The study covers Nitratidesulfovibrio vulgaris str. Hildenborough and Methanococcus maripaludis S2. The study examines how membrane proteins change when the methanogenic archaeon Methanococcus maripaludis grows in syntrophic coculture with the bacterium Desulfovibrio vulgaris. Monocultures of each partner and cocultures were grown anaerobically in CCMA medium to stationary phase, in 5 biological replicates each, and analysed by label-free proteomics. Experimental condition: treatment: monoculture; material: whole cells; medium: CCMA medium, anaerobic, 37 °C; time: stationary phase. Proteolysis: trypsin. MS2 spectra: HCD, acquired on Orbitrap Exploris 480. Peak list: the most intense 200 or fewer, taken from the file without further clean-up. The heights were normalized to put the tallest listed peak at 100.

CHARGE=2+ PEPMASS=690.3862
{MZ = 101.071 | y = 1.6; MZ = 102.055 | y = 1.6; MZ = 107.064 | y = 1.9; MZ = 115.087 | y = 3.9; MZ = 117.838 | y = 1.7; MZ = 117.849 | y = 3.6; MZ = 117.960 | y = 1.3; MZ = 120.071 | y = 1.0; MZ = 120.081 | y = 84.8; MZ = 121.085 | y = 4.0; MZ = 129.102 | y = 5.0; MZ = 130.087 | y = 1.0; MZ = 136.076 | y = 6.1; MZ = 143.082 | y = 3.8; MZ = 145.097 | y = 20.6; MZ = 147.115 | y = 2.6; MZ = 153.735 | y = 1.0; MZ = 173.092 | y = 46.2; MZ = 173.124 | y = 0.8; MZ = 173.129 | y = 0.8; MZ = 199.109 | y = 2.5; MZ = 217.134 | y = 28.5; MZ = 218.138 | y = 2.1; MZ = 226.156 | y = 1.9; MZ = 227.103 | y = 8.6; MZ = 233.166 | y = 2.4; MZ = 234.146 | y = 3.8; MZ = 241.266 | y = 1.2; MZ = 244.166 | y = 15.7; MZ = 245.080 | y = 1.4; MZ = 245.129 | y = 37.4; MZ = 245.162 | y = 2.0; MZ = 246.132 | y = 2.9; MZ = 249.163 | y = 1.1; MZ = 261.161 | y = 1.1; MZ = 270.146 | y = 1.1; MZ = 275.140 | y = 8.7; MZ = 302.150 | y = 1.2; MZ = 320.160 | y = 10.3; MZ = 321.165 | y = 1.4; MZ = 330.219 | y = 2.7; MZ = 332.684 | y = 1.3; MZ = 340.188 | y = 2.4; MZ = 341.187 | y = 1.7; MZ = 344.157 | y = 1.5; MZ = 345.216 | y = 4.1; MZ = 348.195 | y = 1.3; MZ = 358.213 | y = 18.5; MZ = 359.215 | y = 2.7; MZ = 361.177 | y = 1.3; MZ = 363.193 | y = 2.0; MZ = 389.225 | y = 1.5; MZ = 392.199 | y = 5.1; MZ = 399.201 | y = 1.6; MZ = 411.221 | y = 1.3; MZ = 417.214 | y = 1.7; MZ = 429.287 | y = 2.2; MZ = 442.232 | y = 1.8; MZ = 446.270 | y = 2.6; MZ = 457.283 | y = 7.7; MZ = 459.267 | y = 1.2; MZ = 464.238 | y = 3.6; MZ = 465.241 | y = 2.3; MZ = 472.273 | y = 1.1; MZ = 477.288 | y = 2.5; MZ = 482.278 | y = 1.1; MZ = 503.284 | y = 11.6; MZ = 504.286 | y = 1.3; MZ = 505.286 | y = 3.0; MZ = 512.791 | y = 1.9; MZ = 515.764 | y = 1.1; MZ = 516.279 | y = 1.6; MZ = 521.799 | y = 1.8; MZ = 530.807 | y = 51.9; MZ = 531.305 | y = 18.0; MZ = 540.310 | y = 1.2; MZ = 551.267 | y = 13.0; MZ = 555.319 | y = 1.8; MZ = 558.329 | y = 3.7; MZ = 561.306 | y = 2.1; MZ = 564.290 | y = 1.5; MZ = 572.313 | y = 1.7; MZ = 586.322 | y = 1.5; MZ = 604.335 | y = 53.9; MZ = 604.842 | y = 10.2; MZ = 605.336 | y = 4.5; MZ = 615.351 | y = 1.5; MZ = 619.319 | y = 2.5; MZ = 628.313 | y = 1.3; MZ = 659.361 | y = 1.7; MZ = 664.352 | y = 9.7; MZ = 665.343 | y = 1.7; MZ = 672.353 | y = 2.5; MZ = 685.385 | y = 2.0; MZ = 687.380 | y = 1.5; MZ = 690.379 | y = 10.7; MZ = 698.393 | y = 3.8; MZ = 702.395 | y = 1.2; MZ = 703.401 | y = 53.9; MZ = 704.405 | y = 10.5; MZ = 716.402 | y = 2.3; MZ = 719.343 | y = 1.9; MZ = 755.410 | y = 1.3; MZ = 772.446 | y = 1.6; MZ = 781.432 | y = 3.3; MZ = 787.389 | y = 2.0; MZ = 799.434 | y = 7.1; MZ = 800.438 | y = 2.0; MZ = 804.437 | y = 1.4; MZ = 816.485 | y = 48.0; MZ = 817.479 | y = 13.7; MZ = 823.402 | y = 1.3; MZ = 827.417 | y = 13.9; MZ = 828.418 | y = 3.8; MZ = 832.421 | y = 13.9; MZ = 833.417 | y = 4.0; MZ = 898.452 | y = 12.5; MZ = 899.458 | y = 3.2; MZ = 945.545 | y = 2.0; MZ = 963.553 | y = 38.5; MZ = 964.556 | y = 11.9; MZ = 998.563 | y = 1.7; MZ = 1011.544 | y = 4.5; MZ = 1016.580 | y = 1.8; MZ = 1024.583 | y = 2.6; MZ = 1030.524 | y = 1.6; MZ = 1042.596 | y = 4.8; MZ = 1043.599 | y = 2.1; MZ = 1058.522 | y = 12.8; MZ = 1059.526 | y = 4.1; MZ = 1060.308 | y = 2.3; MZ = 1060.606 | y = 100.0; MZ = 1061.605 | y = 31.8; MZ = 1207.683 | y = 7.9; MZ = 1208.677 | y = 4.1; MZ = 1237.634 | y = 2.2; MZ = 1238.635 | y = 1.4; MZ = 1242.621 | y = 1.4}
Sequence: TAFPFIVTGTTPK
ID confidence: 0.99
Formula: C66H102N14O18
Theoretical neutral mass: 1378.7497 Da
Share of listed intensity explained: 74%
Cleavages seen: 10 of 12
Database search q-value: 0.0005
Taxon: Methanococcus maripaludis
Cleavage: one end was not made by the enzyme
Order not fixed by the main ion series: T1-A2, G9-T10
Fragment matches: 120.08 is immonium F, 121.09 is immonium F 13C, 129.10 is y1-H2O, 130.09 is y1-NH3, 145.10 is a2, 147.12 is y1, 173.09 is b2, 199.11 is internal TP, 217.13 is internal FP-CO, 218.14 is internal FP-CO 13C, 226.16 is y2-H2O, 233.17 is internal FI-CO, 244.17 is y2, 245.13 is internal FP, 246.13 is internal FP 13C, 261.16 is internal FI, 302.15 is b3-H2O, 320.16 is b3, 321.17 is b3 13C, 345.22 is y3, 358.21 is internal PFI, 359.22 is internal PFI 13C, 392.20 is internal FPF, 399.20 is b4-H2O, 417.21 is b4, 457.28 is internal PFIV, 482.28 is y9^2, 503.28 is y5, 504.29 is y5 13C, 505.29 is internal FPFI, 521.80 is y10-H2O^2, 530.81 is y10^2, 531.31 is y10^2 13C, 558.33 is internal PFIVT, 586.32 is y6-H2O, 604.34 is y6, 605.34 is y6 13C, 615.35 is internal PFIVTG, 659.36 is b6-H2O, 685.39 is y7-H2O, 690.38 is parent^2, 703.40 is y7, 704.41 is y7 13C, 816.49 is y8, 945.55 is y9-H2O, 963.55 is y9, 964.56 is y9 13C, 1042.60 is y10-H2O, 1043.60 is y10-H2O 13C, 1060.61 is y10, 1061.61 is y10 13C, 1207.68 is y11, 1208.68 is y11 13C